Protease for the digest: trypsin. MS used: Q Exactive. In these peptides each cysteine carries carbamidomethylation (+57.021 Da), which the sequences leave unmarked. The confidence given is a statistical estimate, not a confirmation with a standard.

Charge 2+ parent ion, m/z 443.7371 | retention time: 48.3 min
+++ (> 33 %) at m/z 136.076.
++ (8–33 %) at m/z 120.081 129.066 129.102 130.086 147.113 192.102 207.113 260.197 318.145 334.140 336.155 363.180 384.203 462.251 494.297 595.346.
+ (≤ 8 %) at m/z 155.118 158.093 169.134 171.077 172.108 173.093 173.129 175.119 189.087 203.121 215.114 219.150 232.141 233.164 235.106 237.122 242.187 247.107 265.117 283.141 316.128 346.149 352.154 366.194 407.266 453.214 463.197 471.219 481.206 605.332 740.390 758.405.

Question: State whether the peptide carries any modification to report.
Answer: None to report.

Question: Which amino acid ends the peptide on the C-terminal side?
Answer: It is lysine (K).

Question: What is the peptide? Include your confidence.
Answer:
1) GAYTSFIK 0.99

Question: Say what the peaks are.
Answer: 136.076 (immonium Y), 120.081 (immonium F), 318.145 (internal AYT-H2O), 147.113 (y1), 260.197 (y2), 595.346 (y5), 129.102 (y1-H2O), 494.297 (y4), 130.086 (y1-NH3), 129.066 (b2), 336.155 (internal AYT), 207.113 (internal AY-CO), 235.106 (internal AY), 265.117 (internal YT), 237.122 (internal YT-CO), 407.266 (y3), 758.405 (y6), 247.107 (internal YT-H2O), 242.187 (y2-H2O), 189.087 (internal TS), 171.077 (internal TS-H2O)

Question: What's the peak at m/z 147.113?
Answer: The peak at m/z 147.113 is y1: the last residue (K), charge 1+.